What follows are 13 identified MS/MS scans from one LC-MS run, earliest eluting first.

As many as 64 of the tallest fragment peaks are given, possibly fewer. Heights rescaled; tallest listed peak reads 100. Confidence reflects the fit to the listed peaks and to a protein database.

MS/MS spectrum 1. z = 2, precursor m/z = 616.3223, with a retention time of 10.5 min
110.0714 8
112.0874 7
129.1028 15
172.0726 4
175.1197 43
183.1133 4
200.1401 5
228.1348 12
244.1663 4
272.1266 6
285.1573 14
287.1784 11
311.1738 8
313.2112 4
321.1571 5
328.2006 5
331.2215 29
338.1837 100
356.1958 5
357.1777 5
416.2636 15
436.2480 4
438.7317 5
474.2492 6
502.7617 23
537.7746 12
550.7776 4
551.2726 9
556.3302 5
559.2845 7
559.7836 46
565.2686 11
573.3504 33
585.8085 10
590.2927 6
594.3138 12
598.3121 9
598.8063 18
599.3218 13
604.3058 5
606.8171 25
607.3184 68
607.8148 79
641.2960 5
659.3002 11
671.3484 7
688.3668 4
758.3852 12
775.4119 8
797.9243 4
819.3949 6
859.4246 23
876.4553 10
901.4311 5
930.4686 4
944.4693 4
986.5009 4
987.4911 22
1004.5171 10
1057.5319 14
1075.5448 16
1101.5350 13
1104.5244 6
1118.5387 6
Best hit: INGATSDLERR
Conf.: 90%
Modifications: none
Error: -1.3 ppm
Explained intensity: 71%
Residues the ladder does not order: S6-D7, L8-E9
Assigned peaks:
175.1197  y1
331.2215  y2
573.3504  y4
775.4119  y6
876.4553  y7
438.7317  y7^2
474.2492  y8^2
1004.5171  y9
502.7617  y9^2
559.7836  y10^2
228.1348  b2
285.1573  b3
356.1958  b4
659.3002  b7
901.4311  b9
1057.5319  b10
313.2112  y2-H2O
671.3484  y5-NH3
758.3852  y6-NH3
859.4246  y7-NH3
930.4686  y8-NH3
986.5009  y9-H2O
987.4911  y9-NH3
1101.5350  y10-NH3
550.7776  y10-H2O^2
551.2726  y10-NH3^2
338.1837  b4-H2O
641.2960  b7-H2O
200.1401  a2
328.2006  a4
607.3184  prec-H2O^2
607.8148  prec-NH3^2
172.0726  NG internal
112.0874  imm(R-NH3)

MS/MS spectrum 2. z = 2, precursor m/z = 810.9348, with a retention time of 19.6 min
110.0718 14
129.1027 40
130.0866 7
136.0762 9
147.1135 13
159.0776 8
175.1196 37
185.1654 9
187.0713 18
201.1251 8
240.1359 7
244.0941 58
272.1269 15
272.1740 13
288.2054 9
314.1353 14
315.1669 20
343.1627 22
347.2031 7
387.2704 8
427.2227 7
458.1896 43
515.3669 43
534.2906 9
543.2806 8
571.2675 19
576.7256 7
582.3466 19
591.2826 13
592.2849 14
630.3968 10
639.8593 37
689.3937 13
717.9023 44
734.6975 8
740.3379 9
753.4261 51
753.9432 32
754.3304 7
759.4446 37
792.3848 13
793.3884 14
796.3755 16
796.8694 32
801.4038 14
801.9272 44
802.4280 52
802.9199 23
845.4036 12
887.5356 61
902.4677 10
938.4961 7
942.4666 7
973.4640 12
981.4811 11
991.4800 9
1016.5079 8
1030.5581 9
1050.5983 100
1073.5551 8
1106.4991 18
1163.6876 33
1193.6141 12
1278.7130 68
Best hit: DAGVDIYKEDKVIR
Conf.: 99%
Modifications: none
Error: +1.9 ppm
Explained intensity: 70%
Residues the ladder does not order: none
Assigned peaks:
175.1196  y1
288.2054  y2
387.2704  y3
515.3669  y4
630.3968  y5
759.4446  y6
887.5356  y7
1050.5983  y8
1163.6876  y9
582.3466  y9^2
1278.7130  y10
639.8593  y10^2
689.3937  y11^2
717.9023  y12^2
753.4261  y13^2
187.0713  b2
244.0941  b3
343.1627  b4
458.1896  b5
571.2675  b6
991.4800  b9
1106.4991  b10
845.4036  b8-NH3
973.4640  b9-H2O
159.0776  a2
315.1669  a4
543.2806  a6
801.9272  prec-H2O^2
802.4280  prec-NH3^2
272.1269  GVD internal
534.2906  IYKE internal
136.0762  imm(Y)

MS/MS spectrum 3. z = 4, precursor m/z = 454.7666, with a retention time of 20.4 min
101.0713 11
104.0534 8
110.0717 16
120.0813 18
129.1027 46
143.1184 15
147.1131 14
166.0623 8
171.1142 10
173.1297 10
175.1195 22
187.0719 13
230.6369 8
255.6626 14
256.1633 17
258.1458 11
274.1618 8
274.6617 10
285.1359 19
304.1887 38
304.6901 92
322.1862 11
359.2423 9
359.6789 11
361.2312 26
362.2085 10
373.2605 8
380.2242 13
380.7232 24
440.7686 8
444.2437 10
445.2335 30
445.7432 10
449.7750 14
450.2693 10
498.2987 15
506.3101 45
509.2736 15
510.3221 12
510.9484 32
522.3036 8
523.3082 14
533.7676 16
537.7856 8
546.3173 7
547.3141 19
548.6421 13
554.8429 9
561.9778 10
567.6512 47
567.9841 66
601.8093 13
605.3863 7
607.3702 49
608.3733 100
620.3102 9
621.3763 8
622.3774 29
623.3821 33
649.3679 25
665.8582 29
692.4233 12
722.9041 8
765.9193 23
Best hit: KSIGLAEKAPIAQFSQK
Conf.: 90%
Modifications: none
Error: +6.5 ppm
Explained intensity: 15%
Residues the ladder does not order: K1-A9, A12-Q13, S15-Q16
Assigned peaks:
147.1131  y1
362.2085  y3
509.2736  y4
449.7750  b9^2
498.2987  b10^2
554.8429  b11^2
129.1027  y1-H2O
258.1458  y2-NH3
620.3102  y5-NH3
440.7686  b9-H2O^2
450.2693  prec-H2O^4
101.0713  imm(Q)
120.0813  imm(F)

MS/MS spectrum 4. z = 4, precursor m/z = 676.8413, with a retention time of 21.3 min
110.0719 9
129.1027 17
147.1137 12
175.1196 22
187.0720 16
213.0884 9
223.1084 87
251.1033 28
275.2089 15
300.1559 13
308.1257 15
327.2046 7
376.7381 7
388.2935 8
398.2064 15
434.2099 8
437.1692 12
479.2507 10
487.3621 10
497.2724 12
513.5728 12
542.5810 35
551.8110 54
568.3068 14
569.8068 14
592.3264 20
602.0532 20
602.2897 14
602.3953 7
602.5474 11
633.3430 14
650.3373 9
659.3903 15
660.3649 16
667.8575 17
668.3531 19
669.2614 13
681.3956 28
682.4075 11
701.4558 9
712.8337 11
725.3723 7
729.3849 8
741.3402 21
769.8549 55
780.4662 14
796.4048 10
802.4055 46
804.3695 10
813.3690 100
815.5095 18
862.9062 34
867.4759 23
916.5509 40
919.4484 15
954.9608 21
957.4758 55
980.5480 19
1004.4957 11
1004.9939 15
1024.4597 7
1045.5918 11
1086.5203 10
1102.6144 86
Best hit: ADIPDGKVAIVSGGGSGHEPMHGGFVGR
Conf.: 99%
Modifications: none
Error: +6.4 ppm
Explained intensity: 46%
Residues the ladder does not order: A1-D2, P4-K7, G15-H18, P20-M21, G23-G27
Assigned peaks:
175.1196  y1
592.3264  y6
729.3849  y7
957.4758  y9
1086.5203  y10
712.8337  y14^2
741.3402  y15^2
769.8549  y16^2
513.5728  y16^3
813.3690  y17^2
542.5810  y17^3
862.9062  y18^2
919.4484  y19^2
954.9608  y20^2
1004.4957  y21^2
802.4055  y25^3
602.0532  y25^4
187.0720  b2
300.1559  b3
980.5480  b10
804.3695  y17-H2O^2
213.0884  PD internal
398.2064  PDGK internal
497.2724  PDGKV internal
110.0719  imm(H)
1004.9939  y21^2 isotope

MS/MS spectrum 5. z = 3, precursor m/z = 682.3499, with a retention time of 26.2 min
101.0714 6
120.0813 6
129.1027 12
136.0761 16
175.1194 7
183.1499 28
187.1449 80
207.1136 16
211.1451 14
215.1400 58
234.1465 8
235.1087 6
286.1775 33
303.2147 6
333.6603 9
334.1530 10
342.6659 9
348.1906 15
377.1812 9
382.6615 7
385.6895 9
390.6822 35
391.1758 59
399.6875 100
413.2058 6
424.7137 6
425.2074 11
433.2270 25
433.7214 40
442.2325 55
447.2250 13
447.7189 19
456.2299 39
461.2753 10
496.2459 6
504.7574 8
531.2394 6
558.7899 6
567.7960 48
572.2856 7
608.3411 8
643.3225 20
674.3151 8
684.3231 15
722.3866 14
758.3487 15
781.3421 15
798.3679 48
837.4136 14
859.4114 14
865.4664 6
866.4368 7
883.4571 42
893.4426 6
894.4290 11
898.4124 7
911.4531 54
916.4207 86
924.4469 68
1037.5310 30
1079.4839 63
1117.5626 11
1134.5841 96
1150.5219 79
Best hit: QFRHDNIPLSDNFLNSK
Conf.: 99%
Modifications: none
Error: +7.4 ppm
Explained intensity: 57%
Residues the ladder does not order: Q1-D5, S16-K17
Assigned peaks:
234.1465  y2
348.1906  y3
461.2753  y4
608.3411  y5
722.3866  y6
837.4136  y7
924.4469  y8
1037.5310  y9
1134.5841  y10
567.7960  y10^2
684.3231  b5
342.6659  b5^2
798.3679  b6
399.6875  b6^2
911.4531  b7
456.2299  b7^2
504.7574  b8^2
129.1027  y1-H2O
1117.5626  y10-NH3
558.7899  y10-H2O^2
333.6603  b5-H2O^2
334.1530  b5-NH3^2
781.3421  b6-NH3
390.6822  b6-H2O^2
391.1758  b6-NH3^2
893.4426  b7-H2O
894.4290  b7-NH3
447.2250  b7-H2O^2
447.7189  b7-NH3^2
496.2459  b8-NH3^2
101.0714  a1
883.4571  a7
183.1499  IP-CO internal
211.1451  IP internal
413.2058  PLSD internal
674.3151  PLSDNF internal
120.0813  imm(F)
Probably mixed in: TLAYGTDASFYR, 2+, precursor 682.83. Ions: y1 175.1194, b2 215.1400, b3 286.1775, y4 572.2856, y5 643.3225, y6 758.3487, y8 916.4207, y9 1079.4839, y10 1150.5219

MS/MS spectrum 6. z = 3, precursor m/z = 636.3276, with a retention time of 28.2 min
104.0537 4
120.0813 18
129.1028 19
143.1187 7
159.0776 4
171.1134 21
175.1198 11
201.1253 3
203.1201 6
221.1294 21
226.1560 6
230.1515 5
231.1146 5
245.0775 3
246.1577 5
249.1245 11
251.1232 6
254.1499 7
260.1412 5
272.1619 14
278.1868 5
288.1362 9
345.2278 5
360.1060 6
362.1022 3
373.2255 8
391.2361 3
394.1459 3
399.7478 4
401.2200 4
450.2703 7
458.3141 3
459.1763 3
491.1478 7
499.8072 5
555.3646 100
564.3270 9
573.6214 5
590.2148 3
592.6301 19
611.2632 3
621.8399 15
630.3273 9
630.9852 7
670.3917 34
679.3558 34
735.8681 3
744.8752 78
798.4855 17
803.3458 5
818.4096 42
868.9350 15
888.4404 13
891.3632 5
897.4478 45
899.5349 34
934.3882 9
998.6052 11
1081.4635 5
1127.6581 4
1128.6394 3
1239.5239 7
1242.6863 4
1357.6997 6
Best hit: LGTFMDDEVTKDPIVAR
Conf.: 99%
Modifications: none
Error: +5.4 ppm
Explained intensity: 84%
Residues the ladder does not order: none
Assigned peaks:
175.1198  y1
246.1577  y2
345.2278  y3
458.3141  y4
555.3646  y5
278.1868  y5^2
670.3917  y6
798.4855  y7
399.7478  y7^2
899.5349  y8
450.2703  y8^2
998.6052  y9
499.8072  y9^2
1127.6581  y10
564.3270  y10^2
1242.6863  y11
621.8399  y11^2
1357.6997  y12
679.3558  y12^2
744.8752  y13^2
818.4096  y14^2
868.9350  y15^2
897.4478  y16^2
171.1134  b2
272.1619  b3
391.2361  y7-NH3^2
735.8681  y13-H2O^2
888.4404  y16-H2O^2
254.1499  b3-H2O
401.2200  b4-H2O
891.3632  b8-H2O
143.1187  a2
630.3273  prec-H2O^3
159.0776  GT internal
201.1253  VT internal
221.1294  TF-CO internal
230.1515  TK internal
231.1146  TF-H2O internal
245.0775  DE internal
249.1245  TF internal
360.1060  DDE internal
362.1022  MDD internal
394.1459  FMD internal
459.1763  DDEV internal
491.1478  MDDE internal
104.0537  imm(M)
120.0813  imm(F)

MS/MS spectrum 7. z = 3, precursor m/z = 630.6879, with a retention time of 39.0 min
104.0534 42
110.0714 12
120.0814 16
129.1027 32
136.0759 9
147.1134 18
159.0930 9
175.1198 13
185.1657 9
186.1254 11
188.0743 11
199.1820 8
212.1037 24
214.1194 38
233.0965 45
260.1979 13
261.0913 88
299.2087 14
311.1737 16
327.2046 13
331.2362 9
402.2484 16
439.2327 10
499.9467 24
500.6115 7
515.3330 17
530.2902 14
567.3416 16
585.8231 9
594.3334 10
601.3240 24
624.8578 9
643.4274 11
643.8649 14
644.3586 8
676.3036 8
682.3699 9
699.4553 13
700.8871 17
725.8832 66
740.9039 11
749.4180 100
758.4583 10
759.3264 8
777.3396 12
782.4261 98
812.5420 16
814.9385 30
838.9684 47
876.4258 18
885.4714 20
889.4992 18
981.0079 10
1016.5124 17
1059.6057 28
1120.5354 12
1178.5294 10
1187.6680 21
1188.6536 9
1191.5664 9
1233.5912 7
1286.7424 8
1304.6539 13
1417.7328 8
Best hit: GGVILSDDLRDTFGIALK
Conf.: 99%
Modifications: none
Error: +8.5 ppm
Explained intensity: 32%
Residues the ladder does not order: G1-V3, L9-I15
Assigned peaks:
147.1134  y1
260.1979  y2
331.2362  y3
567.3416  y10^2
624.8578  y11^2
682.3699  y12^2
725.8832  y13^2
782.4261  y14^2
838.9684  y15^2
214.1194  b3
327.2046  b4
129.1027  y1-H2O
186.1254  a3
299.2087  a4
120.0814  imm(F)
Probably mixed in: MEMPNVQGLMDKIGVAR, 3+, precursor 630.32. Ions: y1 175.1198, b2 261.0913, y4 402.2484, y5 515.3330, y6 643.4274, y7 758.4583, y8 889.4992, y10 1059.6057, y11 1187.6680

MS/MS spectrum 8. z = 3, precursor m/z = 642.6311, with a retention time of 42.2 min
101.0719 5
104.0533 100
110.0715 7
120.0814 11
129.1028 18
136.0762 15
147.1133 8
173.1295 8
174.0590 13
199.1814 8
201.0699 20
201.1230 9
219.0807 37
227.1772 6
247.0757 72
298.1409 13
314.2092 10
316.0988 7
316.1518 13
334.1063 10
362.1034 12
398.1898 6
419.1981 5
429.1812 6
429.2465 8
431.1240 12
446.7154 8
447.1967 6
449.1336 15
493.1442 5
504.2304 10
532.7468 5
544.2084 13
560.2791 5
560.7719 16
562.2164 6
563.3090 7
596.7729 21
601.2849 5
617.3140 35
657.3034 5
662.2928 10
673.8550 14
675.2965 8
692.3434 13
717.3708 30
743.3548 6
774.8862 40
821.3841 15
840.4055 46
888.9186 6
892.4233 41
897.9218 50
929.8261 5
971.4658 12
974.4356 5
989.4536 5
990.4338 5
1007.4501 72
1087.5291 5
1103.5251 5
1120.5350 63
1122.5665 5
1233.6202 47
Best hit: MDMDSILLDAEERMEK
Conf.: 99%
Modifications: none
Error: +7.0 ppm
Explained intensity: 77%
Residues the ladder does not order: E12-E15
Assigned peaks:
147.1133  y1
692.3434  y5
821.3841  y6
892.4233  y7
446.7154  y7^2
1007.4501  y8
504.2304  y8^2
1120.5350  y9
560.7719  y9^2
1233.6202  y10
617.3140  y10^2
673.8550  y11^2
717.3708  y12^2
774.8862  y13^2
840.4055  y14^2
897.9218  y15^2
247.0757  b2
493.1442  b4
129.1028  y1-H2O
888.9186  y15-H2O^2
219.0807  a2
173.1295  SI-CO internal
199.1814  IL-CO internal
201.1230  SI internal
227.1772  IL internal
298.1409  DSI-H2O internal
314.2092  SIL internal
316.0988  MDS-H2O internal
316.1518  DSI internal
334.1063  MDS internal
362.1034  DMD internal
449.1336  DMDS internal
104.0533  imm(M)

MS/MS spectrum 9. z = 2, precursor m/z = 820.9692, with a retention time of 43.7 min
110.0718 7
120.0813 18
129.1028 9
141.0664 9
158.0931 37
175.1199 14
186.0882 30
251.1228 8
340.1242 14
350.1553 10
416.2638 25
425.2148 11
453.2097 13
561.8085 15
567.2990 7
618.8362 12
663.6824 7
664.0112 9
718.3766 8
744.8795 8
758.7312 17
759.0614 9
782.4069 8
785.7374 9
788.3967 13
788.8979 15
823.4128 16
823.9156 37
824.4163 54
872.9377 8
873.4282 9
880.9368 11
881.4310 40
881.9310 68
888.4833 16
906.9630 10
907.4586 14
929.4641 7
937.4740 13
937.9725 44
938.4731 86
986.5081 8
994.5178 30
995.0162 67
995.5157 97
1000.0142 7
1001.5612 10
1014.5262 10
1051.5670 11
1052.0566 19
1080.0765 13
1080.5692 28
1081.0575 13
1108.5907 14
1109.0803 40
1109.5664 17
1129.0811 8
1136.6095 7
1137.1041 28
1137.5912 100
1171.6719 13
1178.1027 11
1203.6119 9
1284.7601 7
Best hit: QEVIGLLGIAQDISGK
Conf.: 90%
Modifications: none
Error: +5.7 ppm
Explained intensity: 5%
Residues the ladder does not order: Q1-V3, G5-L6, G8-I9, A10-K16
Assigned peaks:
718.3766  y7
888.4833  y9
1001.5612  y10
1171.6719  y12
1284.7601  y13
129.1028  y1-H2O

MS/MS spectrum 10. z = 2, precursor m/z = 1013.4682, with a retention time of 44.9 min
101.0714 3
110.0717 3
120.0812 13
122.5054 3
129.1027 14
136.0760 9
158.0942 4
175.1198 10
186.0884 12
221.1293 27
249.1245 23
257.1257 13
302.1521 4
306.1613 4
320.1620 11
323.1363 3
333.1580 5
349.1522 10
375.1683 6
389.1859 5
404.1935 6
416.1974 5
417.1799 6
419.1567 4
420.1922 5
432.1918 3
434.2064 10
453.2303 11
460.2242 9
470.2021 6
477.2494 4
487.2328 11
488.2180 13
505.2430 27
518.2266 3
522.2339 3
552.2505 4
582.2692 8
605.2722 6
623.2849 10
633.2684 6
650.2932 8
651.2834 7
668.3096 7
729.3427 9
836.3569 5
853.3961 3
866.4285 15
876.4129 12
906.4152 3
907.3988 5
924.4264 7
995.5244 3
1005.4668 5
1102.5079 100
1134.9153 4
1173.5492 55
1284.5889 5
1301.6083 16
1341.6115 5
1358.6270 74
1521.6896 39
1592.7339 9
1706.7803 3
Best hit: TFANAYGQAPEFFEFMR
Conf.: 99%
Modifications: none
Error: +6.3 ppm
Explained intensity: 84%
Residues the ladder does not order: T1-F2, P10-E11
Assigned peaks:
175.1198  y1
306.1613  y2
453.2303  y3
582.2692  y4
729.3427  y5
876.4129  y6
1102.5079  y8
1173.5492  y9
1301.6083  y10
1358.6270  y11
1521.6896  y12
1592.7339  y13
1706.7803  y14
249.1245  b2
320.1620  b3
434.2064  b4
505.2430  b5
668.3096  b6
853.3961  b8
924.4264  b9
158.0942  y1-NH3
1284.5889  y10-NH3
1341.6115  y11-NH3
302.1521  b3-H2O
416.1974  b4-H2O
417.1799  b4-NH3
487.2328  b5-H2O
488.2180  b5-NH3
650.2932  b6-H2O
651.2834  b6-NH3
836.3569  b8-NH3
906.4152  b9-H2O
907.3988  b9-NH3
221.1293  a2
477.2494  a5
186.0884  AN internal
257.1257  ANA internal
333.1580  FAN internal
349.1522  NAY internal
404.1935  FANA internal
420.1922  ANAY internal
101.0714  imm(Q)
120.0812  imm(F)
136.0760  imm(Y)

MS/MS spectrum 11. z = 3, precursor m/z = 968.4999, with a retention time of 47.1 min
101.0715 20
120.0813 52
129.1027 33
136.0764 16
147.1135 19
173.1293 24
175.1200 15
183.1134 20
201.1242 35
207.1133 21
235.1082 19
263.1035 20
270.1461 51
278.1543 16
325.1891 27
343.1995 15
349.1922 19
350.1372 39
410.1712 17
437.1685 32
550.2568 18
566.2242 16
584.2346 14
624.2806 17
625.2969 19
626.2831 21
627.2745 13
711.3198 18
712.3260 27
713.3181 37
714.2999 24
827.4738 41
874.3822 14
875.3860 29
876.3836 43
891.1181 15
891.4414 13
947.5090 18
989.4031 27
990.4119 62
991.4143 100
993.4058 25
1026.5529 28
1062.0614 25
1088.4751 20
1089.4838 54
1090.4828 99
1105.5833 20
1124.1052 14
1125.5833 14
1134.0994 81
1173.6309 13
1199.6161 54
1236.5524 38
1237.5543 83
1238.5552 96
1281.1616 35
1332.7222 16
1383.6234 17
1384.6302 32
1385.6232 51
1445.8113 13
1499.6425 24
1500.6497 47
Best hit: ITQYMGSASAYDAVLSMIKNDVKEIR
Conf.: 90%
Modifications: none
Error: +7.2 ppm
Explained intensity: 20%
Residues the ladder does not order: I1-Q3, S9-A10, Y11-V14, S16-I25
Assigned peaks:
175.1200  y1
1332.7222  y11
1445.8113  y12
947.5090  y16^2
1026.5529  y18^2
1062.0614  y19^2
1105.5833  y20^2
1134.0994  y21^2
1199.6161  y22^2
1281.1616  y23^2
343.1995  b3
1125.5833  y21-NH3^2
325.1891  b3-H2O
101.0715  imm(Q)
136.0764  imm(Y)

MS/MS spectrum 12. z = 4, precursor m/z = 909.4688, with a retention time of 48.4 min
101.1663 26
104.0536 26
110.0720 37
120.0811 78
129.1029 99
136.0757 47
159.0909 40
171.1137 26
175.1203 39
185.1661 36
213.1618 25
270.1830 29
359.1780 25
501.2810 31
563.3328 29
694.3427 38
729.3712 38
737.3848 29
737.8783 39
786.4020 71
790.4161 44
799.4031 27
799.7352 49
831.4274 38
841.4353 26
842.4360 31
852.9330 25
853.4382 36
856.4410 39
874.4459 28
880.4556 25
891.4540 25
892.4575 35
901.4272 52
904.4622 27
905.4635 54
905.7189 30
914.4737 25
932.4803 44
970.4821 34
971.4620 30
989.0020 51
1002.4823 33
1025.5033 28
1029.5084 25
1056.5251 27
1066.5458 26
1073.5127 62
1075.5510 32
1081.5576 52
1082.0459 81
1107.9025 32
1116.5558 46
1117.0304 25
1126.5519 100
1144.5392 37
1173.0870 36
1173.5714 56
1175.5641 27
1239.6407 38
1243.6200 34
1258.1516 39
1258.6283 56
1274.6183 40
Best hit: AGVSPKDFVDGVSGQFRDLWPHLGVEYDQFIR
Conf.: 90%
Modifications: none
Error: +12.5 ppm
Explained intensity: 34%
Residues the ladder does not order: A1-G11, V12-R17, D18-W20, P21-H22, G24-V25, Y27-D28, Q29-F30
Assigned peaks:
175.1203  y1
563.3328  y4
841.4353  y6
970.4821  y7
1126.5519  y9
1239.6407  y10
737.3848  y12^2
1073.5127  b11
874.4459  b17^2
1081.5576  b20^2
799.4031  b22^3
1116.5558  b30^3
1056.5251  b11-NH3
1274.6183  b24-H2O^2
270.1830  LGV internal
110.0720  imm(H)
120.0811  imm(F)
136.0757  imm(Y)
159.0909  imm(W)
799.7352  b22^3 isotope
Probably mixed in: NMITGAAQMDGAIIVVAATDGPMPQTR, 3+, precursor 910.47. Ions: b3 359.1780, y4 501.2810, y7 786.4020, y8 901.4272, y12 1243.6200

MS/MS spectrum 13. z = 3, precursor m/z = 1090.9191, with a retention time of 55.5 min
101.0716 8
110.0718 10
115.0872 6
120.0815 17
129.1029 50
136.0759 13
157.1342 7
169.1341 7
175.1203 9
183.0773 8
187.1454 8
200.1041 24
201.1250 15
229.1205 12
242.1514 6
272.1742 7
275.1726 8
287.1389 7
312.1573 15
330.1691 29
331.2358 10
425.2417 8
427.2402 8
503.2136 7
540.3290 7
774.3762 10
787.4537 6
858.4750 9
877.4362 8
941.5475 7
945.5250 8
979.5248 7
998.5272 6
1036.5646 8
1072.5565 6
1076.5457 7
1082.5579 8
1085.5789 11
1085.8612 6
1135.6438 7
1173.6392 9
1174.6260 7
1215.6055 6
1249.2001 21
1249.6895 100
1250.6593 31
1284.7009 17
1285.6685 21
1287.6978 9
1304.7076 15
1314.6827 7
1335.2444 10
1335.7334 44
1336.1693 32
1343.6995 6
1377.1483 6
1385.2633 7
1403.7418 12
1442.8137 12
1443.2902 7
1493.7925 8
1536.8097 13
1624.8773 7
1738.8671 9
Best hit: AQSTDVTAPMVVLINAGSASASEIVAGALRDQK
Conf.: 90%
Modifications: none
Error: +13.1 ppm
Explained intensity: 25%
Residues the ladder does not order: A1-Q2, T4-D5, P9-V11, V12-L13, I14-V25, G27-D31, Q32-K33
Assigned peaks:
275.1726  y2
787.4537  y7
858.4750  y8
979.5248  y20^2
1085.5789  y22^2
1249.2001  y25^2
1284.7009  y26^2
1335.2444  y27^2
200.1041  b2
287.1389  b3
503.2136  b5
774.3762  b8
129.1029  y1-H2O
183.0773  b2-NH3
1738.8671  b18-NH3
101.0716  imm(Q)

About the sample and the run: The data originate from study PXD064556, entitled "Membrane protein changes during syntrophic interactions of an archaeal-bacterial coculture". Species in the dataset: Nitratidesulfovibrio vulgaris str. Hildenborough and Methanococcus maripaludis S2. Sample details: material: whole cells; medium: CCMA medium, anaerobic, 37 °C; time: stationary phase. The peptides come from proteins digested with trypsin. Acquired on Orbitrap Exploris 480 with HCD.